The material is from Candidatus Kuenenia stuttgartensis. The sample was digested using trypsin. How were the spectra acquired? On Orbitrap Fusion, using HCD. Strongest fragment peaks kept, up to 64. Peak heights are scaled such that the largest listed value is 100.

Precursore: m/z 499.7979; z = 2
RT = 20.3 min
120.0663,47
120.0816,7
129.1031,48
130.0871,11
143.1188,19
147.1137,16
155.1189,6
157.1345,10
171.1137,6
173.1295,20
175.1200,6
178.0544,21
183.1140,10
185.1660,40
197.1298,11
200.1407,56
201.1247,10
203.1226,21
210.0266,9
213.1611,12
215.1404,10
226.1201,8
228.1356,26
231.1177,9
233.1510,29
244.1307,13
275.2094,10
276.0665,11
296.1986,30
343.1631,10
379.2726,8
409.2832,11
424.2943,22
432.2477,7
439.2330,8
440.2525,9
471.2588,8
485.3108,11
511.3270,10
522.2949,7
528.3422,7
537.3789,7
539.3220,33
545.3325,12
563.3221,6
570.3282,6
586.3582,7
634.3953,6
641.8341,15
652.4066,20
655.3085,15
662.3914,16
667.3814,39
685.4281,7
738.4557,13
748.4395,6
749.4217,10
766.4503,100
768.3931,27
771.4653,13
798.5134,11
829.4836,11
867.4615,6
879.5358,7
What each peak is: 120.0663: y1 +T, 233.1510: y2 +I, 528.3422: y5 +PVV, 771.4653: y7 +DK, 228.1356: b2 +NL, 343.1631: b3 +D, 471.2588: b4 +K, 667.3814: b6 +PV, 766.4503: b7 +V, 879.5358: b8 +I, 215.1404: y2-H2O, 748.4395: b7-H2O, 749.4217: b7-NH3, 200.1407: a2, 738.4557: a7, 296.1986: internal PVV, 409.2832: internal PVVI, 424.2943: internal KPVV, 440.2525: internal DKPV
Proposed peptide: NLDKPVVIT
Probability: 99%
Other possibilities: none found
Elemental formula: C45H79N11O14; Calculated mass: 997.5808 Da; Mass error: +0.5 ppm; Measured neutral mass: 997.581 Da; Termini: one end was not made by the enzyme